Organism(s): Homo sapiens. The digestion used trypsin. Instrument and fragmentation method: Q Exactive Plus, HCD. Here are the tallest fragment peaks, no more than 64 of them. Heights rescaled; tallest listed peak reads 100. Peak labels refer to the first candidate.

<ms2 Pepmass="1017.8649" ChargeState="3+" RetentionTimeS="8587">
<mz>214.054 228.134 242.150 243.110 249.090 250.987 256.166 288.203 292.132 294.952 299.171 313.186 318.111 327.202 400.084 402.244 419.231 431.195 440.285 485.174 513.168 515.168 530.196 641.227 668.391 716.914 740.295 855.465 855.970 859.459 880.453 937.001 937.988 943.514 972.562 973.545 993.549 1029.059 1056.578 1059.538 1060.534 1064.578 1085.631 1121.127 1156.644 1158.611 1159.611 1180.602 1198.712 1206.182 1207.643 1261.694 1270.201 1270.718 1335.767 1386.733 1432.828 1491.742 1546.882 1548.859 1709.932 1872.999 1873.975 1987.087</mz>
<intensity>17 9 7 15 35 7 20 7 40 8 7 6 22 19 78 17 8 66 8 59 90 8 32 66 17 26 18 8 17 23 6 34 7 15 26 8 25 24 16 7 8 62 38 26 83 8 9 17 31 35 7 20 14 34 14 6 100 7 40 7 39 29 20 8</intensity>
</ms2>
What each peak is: {"228.134": "internal QV", "242.150": "internal LQ", "249.090": "b2", "256.166": "internal AIA", "288.203": "y2", "299.171": "internal QVA", "327.202": "internal AIAA", "400.084": "b3", "402.244": "y3", "419.231": "internal AALY", "485.174": "a4", "513.168": "b4", "641.227": "b5", "668.391": "y11++", "716.914": "y12++", "740.295": "b6", "855.465": "y14++", "859.459": "y7", "937.001": "y15++", "993.549": "y16++", "1029.059": "y17++", "1064.578": "y18++", "1085.631": "y9", "1121.127": "y19++", "1156.644": "y20++", "1198.712": "y10", "1206.182": "y21++", "1261.694": "y22-NH3++", "1270.201": "y22++", "1335.767": "y11", "1432.828": "y12", "1546.882": "y13", "1709.932": "y14", "1872.999": "y15"}
Potential peptides:
#1 TM(ox)C(triox)LQVAIAALYYNPHLLLNTLENLR, probability 90%
Modified residues: oxidation on M2 and trioxidation on C3
Chemical formula: C135H219N35O41S2
Mass error: +5.2 ppm
Bond coverage: 19 of 25
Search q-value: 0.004
Source protein: Importin-7 (IPO7, O95373)
Protein positions: 780-805
Organism: Homo sapiens
Observed mass: 3050.573 Da
Order taken from the database: T1-M2, N20-E23, L25-R26